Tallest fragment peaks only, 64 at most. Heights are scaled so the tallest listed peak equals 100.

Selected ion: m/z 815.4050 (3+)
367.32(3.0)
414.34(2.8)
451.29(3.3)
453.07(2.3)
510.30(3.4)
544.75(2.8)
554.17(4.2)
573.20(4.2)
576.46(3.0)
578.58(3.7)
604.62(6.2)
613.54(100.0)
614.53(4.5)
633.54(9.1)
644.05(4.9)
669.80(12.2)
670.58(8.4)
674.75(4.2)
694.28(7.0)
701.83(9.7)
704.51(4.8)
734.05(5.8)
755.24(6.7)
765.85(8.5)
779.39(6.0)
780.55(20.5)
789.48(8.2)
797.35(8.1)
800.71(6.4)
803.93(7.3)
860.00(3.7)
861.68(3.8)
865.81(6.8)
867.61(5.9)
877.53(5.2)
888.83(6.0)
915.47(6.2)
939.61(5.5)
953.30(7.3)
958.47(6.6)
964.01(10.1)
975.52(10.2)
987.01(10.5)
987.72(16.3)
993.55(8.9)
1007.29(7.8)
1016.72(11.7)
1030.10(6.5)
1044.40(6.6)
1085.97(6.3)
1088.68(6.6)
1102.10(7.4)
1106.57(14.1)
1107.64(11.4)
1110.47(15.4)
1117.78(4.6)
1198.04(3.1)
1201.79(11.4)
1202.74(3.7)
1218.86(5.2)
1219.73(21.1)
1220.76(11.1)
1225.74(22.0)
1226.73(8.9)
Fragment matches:
613.54 → y11 2+
1225.74 → y11
1219.73 → b12
780.55 → y6
1106.57 → b11
669.80 → y12 2+
1201.79 → b12-H2O
1220.76 → b12 13C
975.52 → b10-H2O
964.01 → y18 2+
633.54 → y5
993.55 → b10
1226.73 → y11 13C
789.48 → b16 2+
1088.68 → b11-H2O
867.61 → y7
704.51 → b7-H2O
1202.74 → b12-H2O 13C
576.46 → y4
Assignment: ETSLSGFDGVLIPGGFSFGDYLR[Label:13C(6)15N(4)]
ID confidence: 99%
Close rivals: none
Mods: a heavy SILAC label on R23; Explained intensity: 50%; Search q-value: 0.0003; Taxon: Staphylococcus aureus; Observed mass: 2443.193 Da

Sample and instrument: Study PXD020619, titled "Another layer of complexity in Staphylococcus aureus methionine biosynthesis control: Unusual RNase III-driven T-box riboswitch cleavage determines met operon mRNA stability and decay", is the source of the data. The sample derives from Staphylococcus aureus subsp. aureus str. Newman. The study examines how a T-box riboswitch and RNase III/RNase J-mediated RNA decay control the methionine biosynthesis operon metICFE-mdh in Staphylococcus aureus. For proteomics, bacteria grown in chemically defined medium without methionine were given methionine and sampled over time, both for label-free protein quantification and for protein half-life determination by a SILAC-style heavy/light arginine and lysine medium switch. The sample: strain: Newman; material: cells; medium: chemically defined medium without methionine; treatment: methionine addition after methionine deprivation; dose: 10 mM methionine. Digest: trypsin. MS2 resolution: low (0.5 m/z tolerance).